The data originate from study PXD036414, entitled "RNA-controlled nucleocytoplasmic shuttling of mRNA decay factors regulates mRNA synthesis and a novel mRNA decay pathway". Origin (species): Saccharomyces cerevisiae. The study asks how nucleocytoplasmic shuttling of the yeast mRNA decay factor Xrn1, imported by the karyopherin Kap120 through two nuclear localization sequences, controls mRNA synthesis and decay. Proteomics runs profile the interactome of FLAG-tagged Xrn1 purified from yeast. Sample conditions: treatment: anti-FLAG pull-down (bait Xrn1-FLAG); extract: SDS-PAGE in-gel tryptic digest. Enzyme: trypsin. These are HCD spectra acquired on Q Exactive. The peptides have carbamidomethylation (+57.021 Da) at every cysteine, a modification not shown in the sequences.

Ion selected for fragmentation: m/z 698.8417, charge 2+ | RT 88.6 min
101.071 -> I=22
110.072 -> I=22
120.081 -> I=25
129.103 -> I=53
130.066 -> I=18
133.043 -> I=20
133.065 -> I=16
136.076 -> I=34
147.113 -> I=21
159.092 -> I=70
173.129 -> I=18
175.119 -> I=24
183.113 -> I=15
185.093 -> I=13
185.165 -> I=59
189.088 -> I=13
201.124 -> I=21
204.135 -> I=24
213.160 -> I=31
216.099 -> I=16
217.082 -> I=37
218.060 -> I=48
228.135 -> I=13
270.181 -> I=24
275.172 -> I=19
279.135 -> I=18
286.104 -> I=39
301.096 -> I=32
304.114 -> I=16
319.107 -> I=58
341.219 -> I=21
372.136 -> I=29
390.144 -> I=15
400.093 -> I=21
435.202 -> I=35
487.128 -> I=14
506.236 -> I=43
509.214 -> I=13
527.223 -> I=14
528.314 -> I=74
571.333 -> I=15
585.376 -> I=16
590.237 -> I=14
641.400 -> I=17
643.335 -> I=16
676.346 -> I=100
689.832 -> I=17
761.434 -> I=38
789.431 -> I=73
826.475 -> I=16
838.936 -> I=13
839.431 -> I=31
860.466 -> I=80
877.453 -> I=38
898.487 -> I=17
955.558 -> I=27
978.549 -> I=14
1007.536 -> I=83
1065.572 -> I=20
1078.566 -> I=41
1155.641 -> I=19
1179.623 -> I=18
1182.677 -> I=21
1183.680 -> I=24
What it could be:
1. CGTAFALGIACAGK 99%
Molecular formula: C59H97N17O18S2
Bond coverage: 11 of 13
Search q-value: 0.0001
From protein: 26S proteasome regulatory subunit RPN2 (RPN2, P32565)
Species: Saccharomyces cerevisiae
Observed mass: 1395.669 Da
Assignments:
m/z 147.113: y1 +K
m/z 204.135: y2 +G
m/z 275.172: y3 +A
m/z 435.202: y4 +C
m/z 506.236: y5 +A
m/z 676.346: y7 +GI
m/z 789.431: y8 +L
m/z 860.466: y9 +A
m/z 1007.536: y10 +F
m/z 1078.566: y11 +A
m/z 1179.623: y12 +T
m/z 218.060: b2 +CG
m/z 319.107: b3 +T
m/z 390.144: b4 +A
m/z 129.103: y1-H2O
m/z 301.096: b3-H2O
m/z 372.136: b4-H2O
m/z 590.237: b6-H2O
m/z 133.043: a1
m/z 689.832: parent-H2O++
m/z 120.081: imm F